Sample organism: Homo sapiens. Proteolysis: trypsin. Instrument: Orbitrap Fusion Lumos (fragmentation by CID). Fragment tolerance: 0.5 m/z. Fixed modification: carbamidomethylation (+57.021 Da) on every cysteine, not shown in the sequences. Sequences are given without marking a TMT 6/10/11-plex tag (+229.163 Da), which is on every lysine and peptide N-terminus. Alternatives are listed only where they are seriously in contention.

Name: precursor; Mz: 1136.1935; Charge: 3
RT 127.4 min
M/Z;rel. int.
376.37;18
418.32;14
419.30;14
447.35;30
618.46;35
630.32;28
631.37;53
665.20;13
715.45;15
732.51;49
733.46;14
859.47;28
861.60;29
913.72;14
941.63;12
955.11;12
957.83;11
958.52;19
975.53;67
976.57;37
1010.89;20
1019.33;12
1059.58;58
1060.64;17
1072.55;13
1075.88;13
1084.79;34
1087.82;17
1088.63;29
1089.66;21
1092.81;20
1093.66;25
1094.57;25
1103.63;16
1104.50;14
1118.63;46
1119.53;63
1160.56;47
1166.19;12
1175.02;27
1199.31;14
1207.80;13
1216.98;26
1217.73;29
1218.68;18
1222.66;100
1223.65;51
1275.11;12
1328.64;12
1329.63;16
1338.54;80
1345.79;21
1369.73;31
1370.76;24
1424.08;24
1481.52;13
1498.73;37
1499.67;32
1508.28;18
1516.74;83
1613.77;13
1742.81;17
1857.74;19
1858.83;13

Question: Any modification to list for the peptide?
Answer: No, there is none to report.

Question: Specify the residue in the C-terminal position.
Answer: Residue: lysine (K).

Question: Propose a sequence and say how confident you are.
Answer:
1) SDPNSESLYFEDEDGFQELNENGNAK	confident

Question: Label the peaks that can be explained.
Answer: {"376.37": "y(1)", "447.35": "y(2)", "618.46": "y(4)", "732.51": "y(5)", "861.60": "y(6)", "975.53": "y(7)", "1088.63": "y(8)", "1217.73": "y(9)", "1345.79": "y(10)", "955.11": "y(15) 2+", "1175.02": "y(18) 2+", "859.47": "b(6)", "1059.58": "b(8)", "1222.66": "b(9)", "1369.73": "b(10)", "1498.73": "b(11)", "1613.77": "b(12)", "1742.81": "b(13)", "1857.74": "b(14)", "957.83": "b(15) 2+", "1216.98": "b(19) 2+", "1338.54": "b(21) 2+", "1424.08": "b(23) 2+", "715.45": "y(5)-NH3", "1207.80": "b(19)-H2O 2+", "733.46": "y(5) 13C", "976.57": "y(7) 13C", "1060.64": "b(8) 13C", "1089.66": "y(8) 13C", "1218.68": "y(9) 13C", "1223.65": "b(9) 13C", "1370.76": "b(10) 13C", "1499.67": "b(11) 13C", "1858.83": "b(14) 13C"}